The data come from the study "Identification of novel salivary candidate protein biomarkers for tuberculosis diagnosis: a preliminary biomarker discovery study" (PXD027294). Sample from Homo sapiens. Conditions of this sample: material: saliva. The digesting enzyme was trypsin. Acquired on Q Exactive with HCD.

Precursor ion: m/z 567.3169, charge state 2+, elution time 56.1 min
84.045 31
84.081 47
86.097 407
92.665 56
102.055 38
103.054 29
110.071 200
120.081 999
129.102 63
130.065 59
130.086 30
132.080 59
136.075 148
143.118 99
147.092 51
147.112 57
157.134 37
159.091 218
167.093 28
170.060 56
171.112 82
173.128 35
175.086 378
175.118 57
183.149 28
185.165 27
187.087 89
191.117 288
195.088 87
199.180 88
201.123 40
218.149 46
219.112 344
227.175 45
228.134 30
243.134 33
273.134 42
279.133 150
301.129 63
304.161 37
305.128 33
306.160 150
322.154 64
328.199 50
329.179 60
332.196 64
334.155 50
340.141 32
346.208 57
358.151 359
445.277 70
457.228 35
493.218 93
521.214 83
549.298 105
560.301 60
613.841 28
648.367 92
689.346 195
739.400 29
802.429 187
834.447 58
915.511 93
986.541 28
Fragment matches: imm(E-H2O) 84.05; imm(K-NH3) 84.08; imm(L/I) 86.10; imm(E) 102.06; imm(F) 120.08; y1-H2O 129.10; y1-NH3 130.09; y1 147.11; a2 191.12; int(LL-CO) 199.18; y2-NH3 201.12; y2 218.15; b2 219.11; int(LL) 227.18; int(VQ) 228.13; int(LE) 243.13; y3-H2O 328.20; y3-NH3 329.18; b3 332.20; y3 346.21; b4 445.28; int(LEDV) 457.23; y5 560.30; b6 689.35; y7 802.43; y8 915.51; y9 986.54
Shortlist:
* FALLEDVQAK [0.90]
Mods: none
Elemental formula: C52H84N12O16
Matched intensity: 51%
Cleavages seen: 9 of 9
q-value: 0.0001
Protein match: Serpin B4 (SERPINB4, P48594)
Location: 221-230
Organism: Homo sapiens
Peptide ends: one end was not made by the enzyme
Residues the ladder does not order: none